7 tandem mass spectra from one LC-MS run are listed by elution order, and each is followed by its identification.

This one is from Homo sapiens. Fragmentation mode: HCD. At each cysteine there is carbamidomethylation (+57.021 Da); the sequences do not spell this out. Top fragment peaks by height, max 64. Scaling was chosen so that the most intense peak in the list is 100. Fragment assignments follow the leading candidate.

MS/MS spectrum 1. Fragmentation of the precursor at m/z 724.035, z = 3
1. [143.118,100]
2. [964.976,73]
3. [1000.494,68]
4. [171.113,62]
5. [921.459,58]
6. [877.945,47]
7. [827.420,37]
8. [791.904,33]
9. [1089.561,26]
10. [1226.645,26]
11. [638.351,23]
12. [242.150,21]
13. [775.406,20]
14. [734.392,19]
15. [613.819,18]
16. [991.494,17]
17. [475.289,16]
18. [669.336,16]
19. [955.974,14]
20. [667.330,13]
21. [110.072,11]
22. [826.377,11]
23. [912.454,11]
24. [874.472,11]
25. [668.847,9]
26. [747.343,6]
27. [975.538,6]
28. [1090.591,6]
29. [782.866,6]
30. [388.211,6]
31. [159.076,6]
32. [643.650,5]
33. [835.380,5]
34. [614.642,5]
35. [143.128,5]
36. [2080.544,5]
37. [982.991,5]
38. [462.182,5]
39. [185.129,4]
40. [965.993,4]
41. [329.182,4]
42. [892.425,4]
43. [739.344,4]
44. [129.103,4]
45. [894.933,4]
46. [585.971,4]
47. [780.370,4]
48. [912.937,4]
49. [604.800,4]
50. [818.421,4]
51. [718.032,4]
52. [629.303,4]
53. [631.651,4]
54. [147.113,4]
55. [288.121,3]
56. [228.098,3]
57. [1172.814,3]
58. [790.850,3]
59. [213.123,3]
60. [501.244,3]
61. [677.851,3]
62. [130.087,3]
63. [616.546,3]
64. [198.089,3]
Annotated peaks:
Imm-H	110.07
y1-H2O	129.10
y1-NH3	130.09
a2	143.12
y1	147.11
internal-AS	159.08
b2	171.11
internal-LA	185.13
b3	242.15
internal-TAD	288.12
b4	329.18
y7++	388.21
y5	475.29
internal-TVHY	501.24
y11++	613.82
y6	638.35
y18+++	643.65
y19+++	667.33
y12-H2O++	668.85
y12-NH3++	669.34
y12++	677.85
precursor-H2O+++	718.03
y13++	734.39
y7	775.41
y14++	791.90
y15-H2O++	818.42
y15++	827.42
y8	874.47
y16++	877.95
y17-H2O++	912.45
y17-NH3++	912.94
y17++	921.46
y18-H2O++	955.97
y18++	964.98
y9	975.54
y19-H2O++	991.49
y19++	1000.49
y10	1089.56
Candidate peptides: {"GLASSTADIQHNTVHYGSALK": 0.99}
PTMs: none | Explained intensity: 85%

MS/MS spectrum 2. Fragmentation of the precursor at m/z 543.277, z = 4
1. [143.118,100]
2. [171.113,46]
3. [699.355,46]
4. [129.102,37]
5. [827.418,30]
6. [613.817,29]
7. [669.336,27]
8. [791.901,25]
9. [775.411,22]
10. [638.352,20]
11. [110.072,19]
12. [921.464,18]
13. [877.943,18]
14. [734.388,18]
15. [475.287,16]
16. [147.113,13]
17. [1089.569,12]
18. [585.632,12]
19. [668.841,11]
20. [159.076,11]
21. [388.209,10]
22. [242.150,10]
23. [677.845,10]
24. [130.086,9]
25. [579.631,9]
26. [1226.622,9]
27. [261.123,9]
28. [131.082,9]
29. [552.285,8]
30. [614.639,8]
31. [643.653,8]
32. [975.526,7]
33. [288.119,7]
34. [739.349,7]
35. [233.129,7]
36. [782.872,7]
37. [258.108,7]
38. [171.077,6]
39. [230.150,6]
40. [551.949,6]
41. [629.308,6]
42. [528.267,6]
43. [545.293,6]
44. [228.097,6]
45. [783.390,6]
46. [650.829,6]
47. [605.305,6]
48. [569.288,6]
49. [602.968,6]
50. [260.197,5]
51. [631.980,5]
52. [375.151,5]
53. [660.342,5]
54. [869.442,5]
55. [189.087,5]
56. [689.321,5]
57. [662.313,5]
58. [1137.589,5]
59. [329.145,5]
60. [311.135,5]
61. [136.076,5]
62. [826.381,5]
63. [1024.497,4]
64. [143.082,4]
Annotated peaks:
Imm-H	110.07
y1-H2O	129.10
y1-NH3	130.09
internal-AS-CO	131.08
Imm-Y	136.08
a2	143.12
y1	147.11
internal-AS	159.08
internal-ST-H2O	171.08
b2	171.11
internal-ST	189.09
b3	242.15
y2	260.20
internal-TAD	288.12
internal-STAD	375.15
y7++	388.21
y5	475.29
y14+++	528.27
y10++	545.29
y15+++	551.95
y15+++ M+1	552.29
y16+++	585.63
y11-NH3++	605.31
y11++	613.82
y17+++	614.64
y6	638.35
y18+++	643.65
y12-H2O++	668.84
y12-NH3++	669.34
y12++	677.85
y13++	734.39
y7	775.41
y14-NH3++	783.39
y14++	791.90
y15++	827.42
y16++	877.94
y17++	921.46
y9	975.53
y10	1089.57
y11	1226.62
Candidate peptides: {"GLASSTADIQHNTVHYGSALK": 0.99}
PTMs: none | Explained intensity: 78%

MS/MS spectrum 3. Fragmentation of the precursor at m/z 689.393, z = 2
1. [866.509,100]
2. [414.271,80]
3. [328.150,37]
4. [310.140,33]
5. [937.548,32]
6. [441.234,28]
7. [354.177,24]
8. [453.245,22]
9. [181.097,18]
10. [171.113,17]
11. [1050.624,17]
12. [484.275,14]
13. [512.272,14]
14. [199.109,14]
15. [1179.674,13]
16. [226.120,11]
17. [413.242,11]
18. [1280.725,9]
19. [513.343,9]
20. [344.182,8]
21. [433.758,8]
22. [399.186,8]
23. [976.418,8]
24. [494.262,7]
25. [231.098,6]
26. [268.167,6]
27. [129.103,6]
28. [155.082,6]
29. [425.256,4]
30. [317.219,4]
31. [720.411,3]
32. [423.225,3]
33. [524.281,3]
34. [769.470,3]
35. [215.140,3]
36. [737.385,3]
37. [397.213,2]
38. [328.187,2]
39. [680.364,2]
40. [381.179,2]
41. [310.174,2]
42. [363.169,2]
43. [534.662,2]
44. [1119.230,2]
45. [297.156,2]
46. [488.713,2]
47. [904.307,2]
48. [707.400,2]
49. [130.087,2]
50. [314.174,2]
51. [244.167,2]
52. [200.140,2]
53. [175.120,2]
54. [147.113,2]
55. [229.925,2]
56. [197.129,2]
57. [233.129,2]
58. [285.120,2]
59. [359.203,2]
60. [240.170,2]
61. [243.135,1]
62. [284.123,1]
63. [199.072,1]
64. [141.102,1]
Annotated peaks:
y1-H2O	129.10
y1-NH3	130.09
y1	147.11
internal-PG	155.08
a2	171.11
b2-H2O	181.10
internal-VP	197.13
b2	199.11
internal-EL-CO	215.14
internal-PQ	226.12
internal-TE	231.10
internal-EL	243.14
internal-PGI	268.17
internal-APQ	297.16
b3-H2O	310.14
internal-ELA	314.17
y3	317.22
b3	328.15
internal-TEL	344.18
internal-PQQ	354.18
a4	413.24
y4	414.27
b4-H2O	423.23
y8++	433.76
b4	441.23
internal-PQQV	453.25
a5	484.28
b5-H2O	494.26
b5	512.27
y5	513.34
b7	737.39
y8	866.51
y9	937.55
y10	1050.62
y11	1179.67
y12	1280.73
Candidate peptides: {"PTELAPQQVPGIK": 0.99}
PTMs: none | Explained intensity: 89%

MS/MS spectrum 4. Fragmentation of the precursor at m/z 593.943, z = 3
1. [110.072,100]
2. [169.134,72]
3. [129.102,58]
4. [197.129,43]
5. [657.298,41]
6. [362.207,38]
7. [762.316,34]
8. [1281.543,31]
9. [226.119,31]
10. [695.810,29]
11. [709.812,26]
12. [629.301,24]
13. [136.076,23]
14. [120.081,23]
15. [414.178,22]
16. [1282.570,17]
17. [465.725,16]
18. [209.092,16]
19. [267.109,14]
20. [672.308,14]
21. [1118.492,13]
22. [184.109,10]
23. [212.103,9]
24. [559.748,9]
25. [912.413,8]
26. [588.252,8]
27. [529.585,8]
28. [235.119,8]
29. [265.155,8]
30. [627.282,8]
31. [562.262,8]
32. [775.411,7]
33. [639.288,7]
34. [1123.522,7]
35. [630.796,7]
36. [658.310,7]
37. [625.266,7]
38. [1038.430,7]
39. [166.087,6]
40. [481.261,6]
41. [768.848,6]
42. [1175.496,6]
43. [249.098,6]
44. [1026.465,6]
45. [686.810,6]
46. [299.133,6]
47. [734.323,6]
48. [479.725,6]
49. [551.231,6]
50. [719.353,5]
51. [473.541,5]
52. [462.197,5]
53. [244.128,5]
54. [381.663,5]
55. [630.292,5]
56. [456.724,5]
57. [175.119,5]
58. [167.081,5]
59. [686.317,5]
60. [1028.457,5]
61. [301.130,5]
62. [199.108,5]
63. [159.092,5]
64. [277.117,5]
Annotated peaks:
Imm-H	110.07
Imm-F	120.08
Imm-Y	136.08
y1	166.09
internal-PV-CO	169.13
internal-PN-CO	184.11
internal-PV	197.13
internal-PN	212.10
b2-H2O	226.12
internal-HP	235.12
b2	244.13
internal-EH-H2O	249.10
y2	265.16
internal-EH	267.11
internal-FE	277.12
internal-PNS	299.13
internal-YH	301.13
y3	362.21
internal-FEH	414.18
y7++	456.72
internal-PNSY	462.20
b9-NH3++	551.23
b9++	559.75
y9++	562.26
internal-PNSYY	625.27
a5	629.30
y10++	630.80
b5-H2O	639.29
b5	657.30
y11-H2O++	686.32
y11-NH3++	686.81
b11++	709.81
internal-PNSYYH	762.32
y12++	768.85
y7	912.41
y8	1026.47
b9	1118.49
y9	1123.52
b10	1281.54
Candidate peptides: {"DKFEHPNSYYHPVF": 0.98}
PTMs: none | Explained intensity: 72%

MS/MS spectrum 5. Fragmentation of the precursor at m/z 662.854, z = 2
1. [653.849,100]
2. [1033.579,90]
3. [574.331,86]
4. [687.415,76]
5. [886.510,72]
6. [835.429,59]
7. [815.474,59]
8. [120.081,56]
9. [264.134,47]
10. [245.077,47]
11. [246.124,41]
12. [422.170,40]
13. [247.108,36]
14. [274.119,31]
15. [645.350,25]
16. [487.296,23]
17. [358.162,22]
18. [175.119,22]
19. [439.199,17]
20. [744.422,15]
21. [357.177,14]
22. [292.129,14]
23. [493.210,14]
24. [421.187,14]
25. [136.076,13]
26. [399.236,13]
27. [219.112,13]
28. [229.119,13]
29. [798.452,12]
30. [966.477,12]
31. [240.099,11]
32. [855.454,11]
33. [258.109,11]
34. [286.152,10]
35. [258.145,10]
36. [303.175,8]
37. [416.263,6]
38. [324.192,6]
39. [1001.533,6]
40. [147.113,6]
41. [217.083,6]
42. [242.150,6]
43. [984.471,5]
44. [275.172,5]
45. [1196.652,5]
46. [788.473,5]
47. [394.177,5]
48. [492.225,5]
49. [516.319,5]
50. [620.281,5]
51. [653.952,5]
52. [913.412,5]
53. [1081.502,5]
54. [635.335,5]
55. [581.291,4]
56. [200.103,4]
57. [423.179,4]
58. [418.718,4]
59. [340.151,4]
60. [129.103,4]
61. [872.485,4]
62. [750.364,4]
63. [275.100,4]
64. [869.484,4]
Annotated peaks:
Imm-F	120.08
Imm-Y	136.08
y1	175.12
internal-AQ	200.10
internal-FA	219.11
internal-QL	242.15
a2	264.13
b2-H2O	274.12
b2-NH3	275.10
y2-NH3	286.15
b2	292.13
y2	303.18
y3-NH3	399.24
y3	416.26
b3-H2O	421.19
b3-NH3	422.17
b3	439.20
y4	487.30
b4-H2O	492.23
b4-NH3	493.21
y5	574.33
b5-H2O	620.28
precursor-H2O++	653.85
y6	687.42
y7-NH3	798.45
y7	815.47
y8-NH3	869.48
y8	886.51
y9	1033.58
y10	1196.65
Candidate peptides: {"QYFAQLSALQR": 0.99}
PTMs: none | Explained intensity: 67%

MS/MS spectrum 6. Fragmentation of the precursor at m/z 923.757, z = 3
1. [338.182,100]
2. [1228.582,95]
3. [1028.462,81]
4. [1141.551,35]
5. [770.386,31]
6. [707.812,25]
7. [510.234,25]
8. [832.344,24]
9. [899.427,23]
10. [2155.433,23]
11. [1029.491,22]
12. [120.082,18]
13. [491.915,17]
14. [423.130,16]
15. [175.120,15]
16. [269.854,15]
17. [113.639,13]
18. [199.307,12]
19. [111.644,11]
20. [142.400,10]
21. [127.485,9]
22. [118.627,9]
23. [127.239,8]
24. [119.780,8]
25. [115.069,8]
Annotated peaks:
Imm-F	120.08
y1	175.12
y2	338.18
y4	510.23
y6	770.39
y7	899.43
y8	1028.46
y9	1141.55
y10	1228.58
Candidate peptides: {"EALEEHDKNGDGFVSLEEFLGDYR": 0.90}
PTMs: none | Explained intensity: 65%

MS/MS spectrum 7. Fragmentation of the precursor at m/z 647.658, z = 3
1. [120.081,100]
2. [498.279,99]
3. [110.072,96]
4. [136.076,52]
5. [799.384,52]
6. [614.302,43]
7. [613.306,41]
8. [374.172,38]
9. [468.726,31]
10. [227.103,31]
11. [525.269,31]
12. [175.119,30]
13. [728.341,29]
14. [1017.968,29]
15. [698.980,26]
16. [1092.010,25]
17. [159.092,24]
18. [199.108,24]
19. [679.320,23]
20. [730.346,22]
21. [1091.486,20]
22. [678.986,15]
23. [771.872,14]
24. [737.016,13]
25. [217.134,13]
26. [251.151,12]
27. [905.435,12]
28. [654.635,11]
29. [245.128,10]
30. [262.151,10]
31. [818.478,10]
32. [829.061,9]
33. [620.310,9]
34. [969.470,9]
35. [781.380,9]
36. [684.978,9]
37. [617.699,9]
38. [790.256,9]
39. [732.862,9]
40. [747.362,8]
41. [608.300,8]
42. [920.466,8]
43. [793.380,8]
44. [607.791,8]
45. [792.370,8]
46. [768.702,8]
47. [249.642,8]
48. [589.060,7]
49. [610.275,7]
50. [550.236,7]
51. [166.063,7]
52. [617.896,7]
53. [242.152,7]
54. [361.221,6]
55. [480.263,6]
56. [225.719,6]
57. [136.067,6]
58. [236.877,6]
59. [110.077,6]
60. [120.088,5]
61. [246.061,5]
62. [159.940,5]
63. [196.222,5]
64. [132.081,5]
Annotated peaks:
Imm-H	110.07
Imm-W	159.09
y1	175.12
y2-NH3	245.13
y4++	249.64
y2	262.15
y3	361.22
y7++	468.73
y4	498.28
y8++	525.27
y5	613.31
y6-H2O	781.38
y6	799.38
Candidate peptides: {"VHRPVGMDIHWDHVSR": 0.99}
PTMs: none | Explained intensity: 36%